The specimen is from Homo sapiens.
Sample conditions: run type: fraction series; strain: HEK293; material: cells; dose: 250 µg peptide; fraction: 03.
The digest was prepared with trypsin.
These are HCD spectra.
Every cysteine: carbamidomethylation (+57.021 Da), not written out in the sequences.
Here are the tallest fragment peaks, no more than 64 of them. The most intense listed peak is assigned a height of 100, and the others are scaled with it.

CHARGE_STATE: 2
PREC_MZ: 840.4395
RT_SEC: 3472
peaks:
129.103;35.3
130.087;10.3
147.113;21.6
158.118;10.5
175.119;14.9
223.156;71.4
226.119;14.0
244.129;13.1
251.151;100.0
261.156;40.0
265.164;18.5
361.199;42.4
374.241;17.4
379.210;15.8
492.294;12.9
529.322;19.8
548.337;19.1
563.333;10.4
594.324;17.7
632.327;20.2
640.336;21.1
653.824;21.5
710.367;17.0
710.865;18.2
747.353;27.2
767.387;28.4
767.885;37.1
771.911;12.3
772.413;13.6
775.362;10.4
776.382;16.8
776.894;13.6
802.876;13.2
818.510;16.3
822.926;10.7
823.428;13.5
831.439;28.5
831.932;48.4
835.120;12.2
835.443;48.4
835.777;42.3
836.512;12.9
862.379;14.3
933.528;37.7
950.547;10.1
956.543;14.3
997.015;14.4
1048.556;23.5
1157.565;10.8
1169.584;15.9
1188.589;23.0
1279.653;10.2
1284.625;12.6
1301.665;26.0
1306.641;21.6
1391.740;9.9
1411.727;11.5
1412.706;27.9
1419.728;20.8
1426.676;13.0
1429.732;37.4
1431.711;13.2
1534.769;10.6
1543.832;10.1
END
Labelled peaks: 129.103 -> y1-H2O, 130.087 -> y1-NH3, 147.113 -> y1, 223.156 -> a2, 244.129 -> y2-NH3, 251.151 -> b2, 261.156 -> y2, 361.199 -> b3-H2O, 374.241 -> y3, 379.210 -> b3, 492.294 -> b4, 563.333 -> b5, 632.327 -> y5, 653.824 -> b11 2+, 710.367 -> b12 2+, 710.865 -> b12 2+ M+1, 747.353 -> y6, 767.387 -> b13 2+, 767.885 -> b13 2+ M+1, 771.911 -> y13 2+, 772.413 -> y13 2+ M+1, 831.439 -> p-H2O 2+, 831.932 -> p-NH3 2+, 862.379 -> y7, 933.528 -> b8, 1048.556 -> b9, 1188.589 -> y10, 1301.665 -> y11, 1306.641 -> b11, 1391.740 -> a12, 1411.727 -> y12-H2O, 1412.706 -> y12-NH3, 1419.728 -> b12, 1429.732 -> y12
Matches:
* HLQLAVRN(+0.98)DEELNK, probability 99%
Backbone bonds with an ion: 11 of 13 | From protein: Histone H2A type 2-B (H2AC21, Q8IUE6) | Position in protein: 83-96 | Neutral mass: 1678.864 Da | Order not shown by the fragments: V6-R7